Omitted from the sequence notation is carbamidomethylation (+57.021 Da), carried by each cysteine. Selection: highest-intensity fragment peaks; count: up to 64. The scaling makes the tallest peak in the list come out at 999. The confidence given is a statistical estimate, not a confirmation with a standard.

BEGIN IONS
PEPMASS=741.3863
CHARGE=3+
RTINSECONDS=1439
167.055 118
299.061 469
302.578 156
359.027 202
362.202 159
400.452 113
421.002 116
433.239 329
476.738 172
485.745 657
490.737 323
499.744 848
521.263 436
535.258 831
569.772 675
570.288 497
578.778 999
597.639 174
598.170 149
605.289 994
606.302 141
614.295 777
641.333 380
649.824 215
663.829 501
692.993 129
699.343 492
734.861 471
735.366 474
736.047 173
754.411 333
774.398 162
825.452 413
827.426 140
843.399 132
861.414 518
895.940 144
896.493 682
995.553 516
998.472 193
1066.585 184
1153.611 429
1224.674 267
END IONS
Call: ATGSRPGFSHASAVAALAHAQSK 0.99
Calculated monoisotopic mass: 2221.1352 Da | Precursor mass error: +0.8 ppm | Explained intensity: 77% | Backbone bonds with an ion: 13 of 22 | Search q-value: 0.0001 | From protein: Eisosome protein 1 (ASPBRDRAFT_45014, A0A1L9UGF9) | Protein's organism: Aspergillus brasiliensis | Order not fixed by the main ion series: A1-P6, G7-F8, A18-H19, Q21-K23
Peak assignments:
ion	m/z
b12++	578.778
b13-H2O++	605.289
b10++	499.744
b11++	535.258
b13++	614.295
y9	896.493
b12-H2O++	569.772
b9	861.414
y10	995.553
b14++	663.829
b6	570.288
b15++	699.343
parent-H2O+++	735.366
b16++	734.861
y12	1153.611
y8	825.452
y6	641.333
y7	754.411
y4	433.239
b10-H2O++	490.737
y13	1224.674
b10	998.472
y11	1066.585
b8	774.398
y3	362.202
b9-H2O	843.399

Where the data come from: Sample species: Aspergillus brasiliensis CBS 101740. Experimental condition: strain: CBS 101740; material: conidia; treatment: untreated control; dose: 0 J/cm2. Enzymatic digestion was performed using trypsin. What were the spectra measured on? Q Exactive HF.